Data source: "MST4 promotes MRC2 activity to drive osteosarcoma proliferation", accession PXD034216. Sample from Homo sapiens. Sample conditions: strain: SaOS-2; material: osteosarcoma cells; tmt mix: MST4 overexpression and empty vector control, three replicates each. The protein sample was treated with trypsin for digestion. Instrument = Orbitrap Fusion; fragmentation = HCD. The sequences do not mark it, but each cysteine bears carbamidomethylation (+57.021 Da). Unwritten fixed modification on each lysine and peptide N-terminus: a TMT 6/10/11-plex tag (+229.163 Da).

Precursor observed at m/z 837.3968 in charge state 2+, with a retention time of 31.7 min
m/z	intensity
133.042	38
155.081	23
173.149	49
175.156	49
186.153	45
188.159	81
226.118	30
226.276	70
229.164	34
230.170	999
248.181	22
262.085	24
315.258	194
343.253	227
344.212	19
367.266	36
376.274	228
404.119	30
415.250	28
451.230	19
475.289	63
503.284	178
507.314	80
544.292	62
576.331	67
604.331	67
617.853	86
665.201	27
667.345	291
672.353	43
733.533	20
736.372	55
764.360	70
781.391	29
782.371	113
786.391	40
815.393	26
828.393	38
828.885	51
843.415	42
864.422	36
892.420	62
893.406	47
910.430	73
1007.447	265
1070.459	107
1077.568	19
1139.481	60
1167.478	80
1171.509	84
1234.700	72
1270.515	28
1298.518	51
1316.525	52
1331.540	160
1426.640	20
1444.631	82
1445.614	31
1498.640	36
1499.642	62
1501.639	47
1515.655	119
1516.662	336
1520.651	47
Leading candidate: LCTCQDCMK [0.99]
Calculated monoisotopic mass: 1672.7811 Da
Explained intensity: 67%
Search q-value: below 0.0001
From protein: Putative E3 ubiquitin-protein ligase UBR7 (UBR7, Q8N806)
Location: 313-321
Observed mass: 1672.779 Da
Explained peaks: 376.274 [y1]; 507.314 [y2]; 667.345 [y3]; 782.371 [y4]; 910.430 [y5]; 1070.459 [y6]; 1171.509 [y7]; 1331.540 [y8]; 343.253 [b1]; 503.284 [b2]; 604.331 [b3]; 764.360 [b4]; 892.420 [b5]; 1007.447 [b6]; 1167.478 [b7]; 1298.518 [b8]; 893.406 [y5-NH3]; 315.258 [a1]; 475.289 [a2]; 576.331 [a3]; 864.422 [a5]; 1139.481 [a7]; 1270.515 [a8]; 828.393 [prec-H2O++]; 828.885 [prec-NH3++]; 262.085 [internal CT]; 133.042 [imm(C(cam))]; 230.170 [cleaved tag]